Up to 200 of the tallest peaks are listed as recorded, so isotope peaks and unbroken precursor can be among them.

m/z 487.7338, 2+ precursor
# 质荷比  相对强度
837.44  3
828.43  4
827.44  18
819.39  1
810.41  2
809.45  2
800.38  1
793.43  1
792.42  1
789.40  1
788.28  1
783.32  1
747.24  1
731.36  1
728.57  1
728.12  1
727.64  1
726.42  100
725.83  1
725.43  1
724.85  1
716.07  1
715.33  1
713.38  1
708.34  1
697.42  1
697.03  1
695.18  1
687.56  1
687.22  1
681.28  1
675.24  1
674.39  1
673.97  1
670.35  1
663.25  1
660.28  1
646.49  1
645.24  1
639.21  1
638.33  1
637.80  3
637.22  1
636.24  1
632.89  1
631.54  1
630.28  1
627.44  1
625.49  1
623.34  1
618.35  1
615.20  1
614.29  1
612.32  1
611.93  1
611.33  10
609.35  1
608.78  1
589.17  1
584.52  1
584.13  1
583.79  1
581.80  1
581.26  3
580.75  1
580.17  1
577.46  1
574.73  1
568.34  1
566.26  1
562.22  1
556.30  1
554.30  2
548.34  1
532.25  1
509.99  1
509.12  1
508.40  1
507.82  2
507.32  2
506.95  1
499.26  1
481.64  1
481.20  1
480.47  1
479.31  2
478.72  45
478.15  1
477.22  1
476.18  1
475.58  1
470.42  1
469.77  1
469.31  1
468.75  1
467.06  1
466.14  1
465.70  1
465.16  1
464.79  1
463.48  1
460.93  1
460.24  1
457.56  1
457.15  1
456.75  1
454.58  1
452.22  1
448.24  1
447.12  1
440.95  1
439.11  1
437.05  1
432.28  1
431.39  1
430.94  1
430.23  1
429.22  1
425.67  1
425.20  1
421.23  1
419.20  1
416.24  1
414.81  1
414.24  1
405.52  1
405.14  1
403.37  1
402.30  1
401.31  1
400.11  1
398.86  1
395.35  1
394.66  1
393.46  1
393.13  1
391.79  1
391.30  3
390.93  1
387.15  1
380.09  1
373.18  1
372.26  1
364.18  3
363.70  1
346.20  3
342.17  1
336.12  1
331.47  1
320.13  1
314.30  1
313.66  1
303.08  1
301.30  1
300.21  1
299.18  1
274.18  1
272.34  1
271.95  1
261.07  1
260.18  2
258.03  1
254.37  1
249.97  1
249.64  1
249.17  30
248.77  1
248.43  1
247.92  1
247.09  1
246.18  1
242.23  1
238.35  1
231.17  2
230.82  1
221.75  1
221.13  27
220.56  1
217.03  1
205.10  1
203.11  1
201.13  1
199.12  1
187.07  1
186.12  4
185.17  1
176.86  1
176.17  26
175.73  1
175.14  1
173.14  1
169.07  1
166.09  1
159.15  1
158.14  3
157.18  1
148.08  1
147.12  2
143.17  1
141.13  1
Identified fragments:
mz,ion
726.42,y(6)
478.72,precursor-H2O++
249.17,b(2)
221.13,a(2)
827.44,y(7)
611.33,y(5)
828.43,b(7)
346.20,b(3)-H2O
364.18,b(3)
391.30,y(3)
260.18,y(2)
554.30,y(4)
Peptide: FTDGYMIK
Conf.: almost certain
Mods: none
Formula: C45H67N9O13S
Monoisotopic mass: 973.4579 Da
Precursor mass error: -5.0 ppm
Backbone bonds with an ion: 7 of 7
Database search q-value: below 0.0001
Taxon: Prymnesium parvum
Measured neutral mass: 973.453 Da
Order taken from the database: none

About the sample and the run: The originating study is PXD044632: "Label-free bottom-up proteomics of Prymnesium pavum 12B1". Derived from Prymnesium parvum. Sample details: strain: 12B1; material: lyophilized cell pellet; extract: tryptic peptides (urea/SDS lysate). Cleavage enzyme: trypsin. The peptide ions were fragmented by CID; the mass spectrometer was Orbitrap Fusion. Fragment m/z values are accurate only to about 0.5.